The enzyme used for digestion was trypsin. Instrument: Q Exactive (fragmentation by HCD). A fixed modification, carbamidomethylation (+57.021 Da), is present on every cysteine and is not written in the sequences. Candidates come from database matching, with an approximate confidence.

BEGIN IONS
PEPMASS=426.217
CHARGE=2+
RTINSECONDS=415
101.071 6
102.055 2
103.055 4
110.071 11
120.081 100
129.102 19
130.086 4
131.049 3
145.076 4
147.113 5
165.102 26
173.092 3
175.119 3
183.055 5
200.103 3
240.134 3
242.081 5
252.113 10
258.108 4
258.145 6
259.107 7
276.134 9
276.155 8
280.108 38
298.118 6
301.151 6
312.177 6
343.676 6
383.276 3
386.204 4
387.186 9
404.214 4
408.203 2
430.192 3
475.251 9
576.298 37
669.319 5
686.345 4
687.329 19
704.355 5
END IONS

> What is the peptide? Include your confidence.
FQTAQEK
Confidence: 0.99

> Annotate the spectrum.
- imm. Q, 101.07
- imm. E, 102.06
- imm. F, 120.08
- y_1-H2O, 129.10
- y_1-NH3, 130.09
- y_1, 147.11
- TA internal, 173.09
- AQ internal, 200.10
- QE internal, 258.11
- y_2-H2O, 258.15
- b_2-NH3, 259.11
- b_2, 276.13
- y_2, 276.16
- QTA internal, 301.15
- y_6-H2O²⁺, 343.68
- y_3-H2O, 386.20
- y_3-NH3, 387.19
- y_3, 404.21
- TAQE internal, 430.19
- y_4, 475.25
- y_5, 576.30
- y_6-H2O, 686.35
- y_6-NH3, 687.33
- y_6, 704.36